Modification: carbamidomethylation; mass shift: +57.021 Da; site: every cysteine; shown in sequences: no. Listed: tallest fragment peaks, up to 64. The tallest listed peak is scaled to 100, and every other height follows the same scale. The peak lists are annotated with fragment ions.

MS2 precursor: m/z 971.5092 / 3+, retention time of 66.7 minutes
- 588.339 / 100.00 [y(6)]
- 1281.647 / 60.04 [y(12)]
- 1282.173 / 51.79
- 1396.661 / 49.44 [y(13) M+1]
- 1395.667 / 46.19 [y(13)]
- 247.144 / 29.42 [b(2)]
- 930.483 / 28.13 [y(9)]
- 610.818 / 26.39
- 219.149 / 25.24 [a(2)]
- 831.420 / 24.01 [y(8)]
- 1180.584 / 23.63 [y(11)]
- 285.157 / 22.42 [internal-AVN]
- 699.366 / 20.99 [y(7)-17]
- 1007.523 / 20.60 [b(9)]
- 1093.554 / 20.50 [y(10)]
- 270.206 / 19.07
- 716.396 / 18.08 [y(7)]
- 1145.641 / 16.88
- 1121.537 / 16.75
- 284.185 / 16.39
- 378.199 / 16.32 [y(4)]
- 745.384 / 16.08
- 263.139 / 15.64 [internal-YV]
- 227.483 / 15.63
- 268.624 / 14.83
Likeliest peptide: FVAQDYIAVNVALINTSYVDQPLGSSK - fairly high, 90%
Modified residues: none; Formula: C132H206N32O42; Error: +3.1 ppm; Matched intensity: 73%; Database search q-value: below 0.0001; Protein: Outer membrane beta-barrel domain-containing protein (MXAN_2539, Q1D9B5); Position in protein: 222-248; Protein's organism: Myxococcus xanthus

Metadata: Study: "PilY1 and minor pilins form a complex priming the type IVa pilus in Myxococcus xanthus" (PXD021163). organism=Myxococcus xanthus DK 1622. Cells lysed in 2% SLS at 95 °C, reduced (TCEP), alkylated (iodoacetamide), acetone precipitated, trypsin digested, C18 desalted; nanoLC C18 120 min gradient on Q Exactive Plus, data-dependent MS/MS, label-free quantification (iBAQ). Proteolytic enzyme: trypsin.